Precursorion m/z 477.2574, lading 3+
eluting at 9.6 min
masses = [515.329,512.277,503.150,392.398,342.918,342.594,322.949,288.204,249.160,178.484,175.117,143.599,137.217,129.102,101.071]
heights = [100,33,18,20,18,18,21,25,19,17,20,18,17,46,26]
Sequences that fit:
1) KPSQAM(+15.99)QQGGIIR [fairly confident]
Bond coverage: 4 of 12
Organism: Eubacterium maltosivorans
Order taken from the database: K1-A5, M6-Q8, G9-I11
Peak annotations:
  101.071 immonium Q
  175.117 y1
  288.204 y2
  512.277 b5
  515.329 y5

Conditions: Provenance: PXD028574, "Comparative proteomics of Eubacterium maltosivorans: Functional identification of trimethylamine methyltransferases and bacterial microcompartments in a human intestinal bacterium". organism=Eubacterium maltosivorans. Experimental condition: material: cells; medium: basal medium with 2.5 g/L peptone and 2.5 g/L yeast extract; time: late exponential phase. The protease used was trypsin. Spectra were recorded on Orbitrap Exploris 480 using HCD fragmentation.